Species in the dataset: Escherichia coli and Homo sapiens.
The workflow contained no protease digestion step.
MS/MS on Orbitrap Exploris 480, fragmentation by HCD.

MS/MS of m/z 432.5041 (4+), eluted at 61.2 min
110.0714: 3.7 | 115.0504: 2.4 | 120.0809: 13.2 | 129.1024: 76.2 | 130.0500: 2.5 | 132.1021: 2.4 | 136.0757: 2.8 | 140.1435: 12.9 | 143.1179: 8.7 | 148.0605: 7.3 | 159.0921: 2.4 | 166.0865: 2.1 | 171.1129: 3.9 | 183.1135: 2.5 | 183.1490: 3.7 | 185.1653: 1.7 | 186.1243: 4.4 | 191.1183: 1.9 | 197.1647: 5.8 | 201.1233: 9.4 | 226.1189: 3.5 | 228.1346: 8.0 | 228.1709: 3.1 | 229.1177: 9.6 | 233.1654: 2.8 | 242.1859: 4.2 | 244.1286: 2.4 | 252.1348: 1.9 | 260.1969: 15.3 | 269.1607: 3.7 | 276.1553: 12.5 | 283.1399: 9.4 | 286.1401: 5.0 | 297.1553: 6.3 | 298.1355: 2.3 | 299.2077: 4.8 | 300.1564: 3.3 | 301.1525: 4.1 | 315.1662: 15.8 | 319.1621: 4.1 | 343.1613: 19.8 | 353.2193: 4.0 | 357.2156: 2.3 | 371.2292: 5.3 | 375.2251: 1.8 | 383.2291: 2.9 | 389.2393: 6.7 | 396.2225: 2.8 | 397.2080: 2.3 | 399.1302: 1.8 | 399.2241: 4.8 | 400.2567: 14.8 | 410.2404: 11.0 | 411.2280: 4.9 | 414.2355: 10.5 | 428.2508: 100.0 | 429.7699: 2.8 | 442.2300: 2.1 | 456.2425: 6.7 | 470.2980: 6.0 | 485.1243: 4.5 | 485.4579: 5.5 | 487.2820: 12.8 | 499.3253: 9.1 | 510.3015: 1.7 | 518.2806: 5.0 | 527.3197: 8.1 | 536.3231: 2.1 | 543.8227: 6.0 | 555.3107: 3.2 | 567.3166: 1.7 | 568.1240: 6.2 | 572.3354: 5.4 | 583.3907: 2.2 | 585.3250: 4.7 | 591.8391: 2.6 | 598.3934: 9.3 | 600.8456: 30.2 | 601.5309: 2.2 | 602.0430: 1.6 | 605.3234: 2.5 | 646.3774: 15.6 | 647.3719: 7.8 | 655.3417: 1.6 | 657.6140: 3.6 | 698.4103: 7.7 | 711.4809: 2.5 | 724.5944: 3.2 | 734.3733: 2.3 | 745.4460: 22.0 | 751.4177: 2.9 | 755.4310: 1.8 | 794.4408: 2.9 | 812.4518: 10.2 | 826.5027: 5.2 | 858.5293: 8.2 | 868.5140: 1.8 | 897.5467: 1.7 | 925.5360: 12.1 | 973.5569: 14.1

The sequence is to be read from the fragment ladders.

For the precursor at m/z 432.5041 in charge state 4+, the neutral mass is 1725.987 Da.

y series read C-terminus first; origin at water plus a proton (19.018):
y1 148.0605: +129.0427 = E
y2 276.1553: +128.0948 = K
y3 389.2393: +113.0840 = L/I
y4 518.2806: +129.0413 = E
y5 646.3774: +128.0968 = K
y6 745.4460: +99.0686 = V
y7 858.5293: +113.0833 = L/I
y8 973.5569: +115.0276 = D
Between the last y ion and the whole peptide (MH+): 753.44 = a gap that this step does not resolve

b series (read from the N-terminus; start 1.007, a proton):
b2 186.1243: +185.1170 = maybe G + K; order not shown
b3 315.1662: +129.0419 = E
b4 428.2508: +113.0846 = L/I
b5 527.3197: +99.0689 = V

From b 527.3197, y 973.5569 and the neutral mass: 227.13 = maybe A + R, or L/I + N, or Q + V; order not shown

From these steps alone: <gap 185.1170>ELV<gap 227.13>DLVKELKE. Each L may be isoleucine.

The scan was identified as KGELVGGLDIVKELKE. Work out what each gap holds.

- KG: calculated 185.116, observed 185.1170
- GGL: calculated 227.127, observed 227.13
Peptide mass: 1725.988 Da (calculated).

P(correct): 99%
What each peak is:
115.0504,int. GG
130.0500,y1-H2O
143.1179,int. GL-CO
148.0605,y1
171.1129,int. GL
186.1243,b2
201.1233,int. LD-CO
228.1346,int. GGL
228.1709,int. VK
229.1177,int. LD
242.1859,int. LK
276.1553,y2
286.1401,int. GLD
297.1553,b3-H2O
300.1564,int. GEL
315.1662,b3
343.1613,int. GGLD
357.2156,int. VKE
371.2292,y3-H2O
389.2393,y3
399.2241,int. GELV
400.2567,a4
410.2404,b4-H2O
411.2280,b4-NH3
428.2508,b4
429.7699,y7++
470.2980,int. IVKE
487.2820,y8++
499.3253,a5
518.2806,y4
527.3197,b5
543.8227,y9++
567.3166,b6-NH3
572.3354,y10++
591.8391,y11-H2O++
600.8456,y11++
646.3774,y5
698.4103,y13-NH3++
745.4460,y6
858.5293,y7
973.5569,y8